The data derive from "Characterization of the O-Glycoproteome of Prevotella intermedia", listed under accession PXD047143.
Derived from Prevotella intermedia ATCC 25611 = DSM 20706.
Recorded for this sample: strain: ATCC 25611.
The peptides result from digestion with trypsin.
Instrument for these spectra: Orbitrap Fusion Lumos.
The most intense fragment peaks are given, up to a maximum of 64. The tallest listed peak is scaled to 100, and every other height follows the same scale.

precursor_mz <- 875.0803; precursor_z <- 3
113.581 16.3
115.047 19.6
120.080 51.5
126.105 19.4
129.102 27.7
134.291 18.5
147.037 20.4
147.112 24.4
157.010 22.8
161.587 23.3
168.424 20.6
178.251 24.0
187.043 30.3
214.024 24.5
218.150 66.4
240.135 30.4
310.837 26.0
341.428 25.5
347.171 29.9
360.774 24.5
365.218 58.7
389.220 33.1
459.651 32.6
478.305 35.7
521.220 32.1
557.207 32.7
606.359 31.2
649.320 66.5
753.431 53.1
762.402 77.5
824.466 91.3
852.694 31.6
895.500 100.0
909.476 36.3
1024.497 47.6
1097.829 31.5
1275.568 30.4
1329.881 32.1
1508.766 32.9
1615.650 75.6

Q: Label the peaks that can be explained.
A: F immonium = 120.080, y1-H2O = 129.102, y1 = 147.112, y2 = 218.150, b2-H2O = 240.135, internal-AFQ = 347.171, y3 = 365.218, internal-FQL = 389.220, y4 = 478.305, internal-EIDY = 521.220, y5 = 606.359, b5 = 649.320, y6 = 753.431, b6 = 762.402, y7 = 824.466, y8 = 895.500, b7 = 909.476, b8 = 1024.497, b13 = 1615.650

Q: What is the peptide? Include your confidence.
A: KEIDYIFDMDDDDLAAFQLFAK (secure, 99%)